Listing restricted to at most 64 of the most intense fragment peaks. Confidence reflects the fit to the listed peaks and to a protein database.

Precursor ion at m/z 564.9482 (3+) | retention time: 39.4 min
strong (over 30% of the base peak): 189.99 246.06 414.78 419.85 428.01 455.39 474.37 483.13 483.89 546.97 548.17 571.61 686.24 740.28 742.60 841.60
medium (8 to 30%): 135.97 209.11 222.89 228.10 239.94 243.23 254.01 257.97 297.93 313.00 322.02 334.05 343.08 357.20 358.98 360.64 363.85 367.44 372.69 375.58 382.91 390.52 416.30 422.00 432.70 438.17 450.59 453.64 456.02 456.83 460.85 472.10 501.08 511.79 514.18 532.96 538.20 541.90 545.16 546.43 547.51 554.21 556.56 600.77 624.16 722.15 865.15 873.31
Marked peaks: 246.06 is y2 +AR, 740.28 is y7, 841.60 is y8 +T, 514.18 is y10++ +GE, 686.24 is y14++, 742.60 is y15++ +L, 209.11 is b2 +AH, 538.20 is b5 +LES, 228.10 is y2-H2O
Best match: AHLESGAGETPKPGDAR, secure, 99%
Mods: none
Elemental formula: C70H113N23O26
Calculated mass: 1691.8227 Da
Precursor error: +0.0 ppm
Bond coverage: 7 of 16
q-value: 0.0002
Protein: Glycerate kinase (ttuD1, Q0K5R2)
Precursor neutral mass: 1691.823 Da

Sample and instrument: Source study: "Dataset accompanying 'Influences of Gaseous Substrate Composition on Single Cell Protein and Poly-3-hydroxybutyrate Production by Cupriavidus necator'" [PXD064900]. The sample was taken from Cupriavidus necator H16. Conditions of this sample: strain: H16 (ATCC 17699); material: cell pellet; medium: defined minimal medium DSM 55 modified. Peptides were generated by digestion with trypsin. Acquired on Orbitrap Fusion Lumos. Fragment m/z values are accurate only to about 0.5.